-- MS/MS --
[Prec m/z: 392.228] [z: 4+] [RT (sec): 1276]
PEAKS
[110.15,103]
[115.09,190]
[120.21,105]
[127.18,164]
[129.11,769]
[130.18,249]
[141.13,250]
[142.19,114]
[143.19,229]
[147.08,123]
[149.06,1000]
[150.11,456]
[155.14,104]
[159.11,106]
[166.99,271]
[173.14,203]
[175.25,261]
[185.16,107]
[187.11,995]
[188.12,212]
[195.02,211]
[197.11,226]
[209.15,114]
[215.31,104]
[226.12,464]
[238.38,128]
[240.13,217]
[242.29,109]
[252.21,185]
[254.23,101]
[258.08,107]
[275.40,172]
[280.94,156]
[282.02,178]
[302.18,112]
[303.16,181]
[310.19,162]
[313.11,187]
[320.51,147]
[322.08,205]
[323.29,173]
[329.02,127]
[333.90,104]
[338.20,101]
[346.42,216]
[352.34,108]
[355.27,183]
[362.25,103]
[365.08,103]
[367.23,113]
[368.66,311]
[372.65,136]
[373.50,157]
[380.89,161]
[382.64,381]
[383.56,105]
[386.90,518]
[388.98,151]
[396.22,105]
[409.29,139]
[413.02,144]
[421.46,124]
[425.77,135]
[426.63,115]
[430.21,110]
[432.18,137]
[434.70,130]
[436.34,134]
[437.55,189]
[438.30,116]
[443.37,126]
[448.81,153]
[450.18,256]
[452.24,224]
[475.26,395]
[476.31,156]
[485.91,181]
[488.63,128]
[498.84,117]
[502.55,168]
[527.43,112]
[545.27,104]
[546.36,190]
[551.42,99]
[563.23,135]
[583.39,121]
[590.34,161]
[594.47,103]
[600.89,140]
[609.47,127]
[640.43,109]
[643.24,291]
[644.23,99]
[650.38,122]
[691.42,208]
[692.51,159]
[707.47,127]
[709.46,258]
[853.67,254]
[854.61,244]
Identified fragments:
  147.08 y1 +K
  475.26 y4 +AEK
  643.24 y6 +PA
  583.39 y11^2
  129.11 y1-H2O
  187.11 a2
  546.36 y5 or b11^2
  476.31 y4 M+1
  644.23 y6 M+1
First choice: TLADSPKPLPAAEKK
Chance of being right: 98%
PTMs: none; Formula: C70H120N18O22; Calculated monoisotopic mass: 1564.8825 Da; Bonds covered: 4 of 14; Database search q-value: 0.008; Neutral mass: 1564.883 Da

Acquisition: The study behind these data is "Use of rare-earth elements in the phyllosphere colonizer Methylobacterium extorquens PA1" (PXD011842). Origin (species): Methylorubrum extorquens PA1. The study examines how rare-earth elements such as La3+ regulate methanol dehydrogenases and other proteins in the phyllosphere bacterium Methylobacterium extorquens PA1. Proteomes of bacteria recovered from Arabidopsis thaliana leaves (in planta) were compared with those of bacteria grown on plates, and La3+-regulated proteins were identified in defined media. Conditions of this sample: strain: PA1; material: bacterial cells; setting: in planta (Arabidopsis thaliana phyllosphere). Enzyme: trypsin. Setup: Orbitrap Fusion, HCD. MS2 resolution: low (0.5 m/z tolerance).